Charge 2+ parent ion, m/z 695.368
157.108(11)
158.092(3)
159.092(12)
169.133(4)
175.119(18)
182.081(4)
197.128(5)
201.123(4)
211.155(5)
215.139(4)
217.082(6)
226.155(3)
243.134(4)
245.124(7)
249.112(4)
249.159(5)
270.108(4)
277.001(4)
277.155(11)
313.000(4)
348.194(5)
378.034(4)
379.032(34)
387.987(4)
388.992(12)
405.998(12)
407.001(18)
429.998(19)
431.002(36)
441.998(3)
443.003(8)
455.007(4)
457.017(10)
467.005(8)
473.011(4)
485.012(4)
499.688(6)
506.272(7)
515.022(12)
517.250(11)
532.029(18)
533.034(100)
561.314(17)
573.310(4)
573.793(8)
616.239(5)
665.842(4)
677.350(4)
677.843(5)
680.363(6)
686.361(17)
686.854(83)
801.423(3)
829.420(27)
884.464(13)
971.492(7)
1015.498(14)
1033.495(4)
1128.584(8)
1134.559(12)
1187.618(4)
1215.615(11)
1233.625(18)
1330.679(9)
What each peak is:
* 175.119 = y1 +R
* 561.314 = y4 +WIS
* 884.464 = y7 +PPE
* 971.492 = y8 +S
* 1134.559 = y9 +Y
* 1233.625 = y10 +V
* 506.272 = b4
* 829.420 = b7 +PPE
* 1015.498 = b8 +W
* 1128.584 = b9 +I
* 1215.615 = b10 +S
* 157.108 = y1-H2O
* 158.092 = y1-NH3
* 245.124 = y2-NH3
* 801.423 = a7
* 1187.618 = a10
* 686.361 = parent-H2O(2+)
* 686.854 = parent-NH3(2+)
* 159.092 = imm(W)
Potential peptides:
* RVYSPPEWISR [secure]
Mods: none | Chemical formula: C64H96N18O17 | Theoretical neutral mass: 1388.7201 Da | Explained intensity: 39% | Bonds covered: 8 of 10 | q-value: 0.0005 | Taxon: Homo sapiens | Neutral mass: 1388.721 Da

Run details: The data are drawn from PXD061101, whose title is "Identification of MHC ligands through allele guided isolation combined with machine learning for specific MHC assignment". Organism of origin: Homo sapiens. Sample details: strain: LP-1; material: cell line MHC class I immunopeptides; extract: 35% acetonitrile C18 elution. Measurement was carried out with no protease digestion. Mass spectrometer: Q Exactive. Fragmentation method: HCD.